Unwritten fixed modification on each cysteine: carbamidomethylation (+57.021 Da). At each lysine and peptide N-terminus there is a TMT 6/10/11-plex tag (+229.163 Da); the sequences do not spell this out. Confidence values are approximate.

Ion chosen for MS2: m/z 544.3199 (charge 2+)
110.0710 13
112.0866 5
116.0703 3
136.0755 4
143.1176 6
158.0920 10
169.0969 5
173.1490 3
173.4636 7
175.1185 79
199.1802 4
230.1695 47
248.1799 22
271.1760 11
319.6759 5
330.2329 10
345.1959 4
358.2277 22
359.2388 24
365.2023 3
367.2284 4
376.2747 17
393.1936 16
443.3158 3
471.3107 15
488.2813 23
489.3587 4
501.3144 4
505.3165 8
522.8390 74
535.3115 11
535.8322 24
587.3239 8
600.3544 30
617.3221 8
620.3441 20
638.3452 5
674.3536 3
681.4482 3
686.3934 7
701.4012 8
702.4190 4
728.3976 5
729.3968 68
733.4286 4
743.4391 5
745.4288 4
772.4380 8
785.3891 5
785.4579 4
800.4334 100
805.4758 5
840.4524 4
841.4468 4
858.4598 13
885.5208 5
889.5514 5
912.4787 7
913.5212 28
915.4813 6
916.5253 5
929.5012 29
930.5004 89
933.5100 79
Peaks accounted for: immonium R-NH3 at 112.09 | y(1)-NH3+ at 158.09 | y(1)+ at 175.12 | whole tag at 230.17 | y(2)-NH3+ at 271.18 | a(1)+ at 330.23 | b(1)+ at 358.23 | y(3)+ at 359.24 | a(2)+ at 443.32 | b(2)+ at 471.31 | y(4)+ at 488.28 | precursor-H2O++ at 535.31 | b(3)+ at 600.35 | y(5)+ at 617.32 | a(4)+ at 701.40 | b(4)+ at 729.40 | a(5)+ at 772.44 | b(5)+ at 800.43 | a(6)+ at 885.52 | b(6)+ at 913.52
Ranking:
- QLEEAIR, probability 0.99
Theoretical neutral mass: 1086.6236 Da | Error: +1.5 ppm | Matched intensity: 48% | Species: Chaetomium thermophilum | Measured neutral mass: 1086.625 Da | Residues the ladder does not order: none

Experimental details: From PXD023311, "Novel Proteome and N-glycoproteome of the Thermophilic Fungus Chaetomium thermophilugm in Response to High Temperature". Biological source: Thermochaetoides thermophila. Experimental condition: strain: CGMCC 3.17990; material: mycelium; medium: CCM medium; time: 3 days growth; temperature: 30, 50 and 55 °C mixed in one TMT set; fraction: 8. Protein cleavage by trypsin. MS/MS on Q Exactive Plus, fragmentation by HCD.